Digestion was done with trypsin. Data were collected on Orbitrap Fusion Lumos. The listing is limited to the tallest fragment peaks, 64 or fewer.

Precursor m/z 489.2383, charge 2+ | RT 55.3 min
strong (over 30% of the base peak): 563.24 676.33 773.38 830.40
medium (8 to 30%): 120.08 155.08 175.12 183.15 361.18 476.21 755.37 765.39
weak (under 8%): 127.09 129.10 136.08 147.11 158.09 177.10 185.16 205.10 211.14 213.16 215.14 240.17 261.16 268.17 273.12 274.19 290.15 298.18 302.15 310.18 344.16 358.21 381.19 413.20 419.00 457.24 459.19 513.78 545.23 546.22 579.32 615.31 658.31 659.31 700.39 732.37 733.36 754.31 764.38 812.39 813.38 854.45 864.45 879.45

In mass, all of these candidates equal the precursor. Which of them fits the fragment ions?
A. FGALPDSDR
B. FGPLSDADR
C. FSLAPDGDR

Pick B, FGPLSDADR.

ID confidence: very strong
Marked peaks: 175.12 [y1] | 290.15 [y2] | 361.18 [y3] | 476.21 [y4] | 563.24 [y5] | 676.33 [y6] | 773.38 [y7] | 830.40 [y8] | 205.10 [b2] | 302.15 [b3] | 158.09 [y1-NH3] | 273.12 [y2-NH3] | 344.16 [y3-NH3] | 459.19 [y4-NH3] | 545.23 [y5-H2O] | 546.22 [y5-NH3] | 658.31 [y6-H2O] | 755.37 [y7-H2O] | 812.39 [y8-H2O] | 813.38 [y8-NH3] | 177.10 [a2] | 127.09 [int GP-CO] | 155.08 [int GP] | 183.15 [int PL-CO] | 211.14 [int PL] | 268.17 [int GPL] | 298.18 [int PLS] | 413.20 [int PLSD] | 120.08 [immonium F]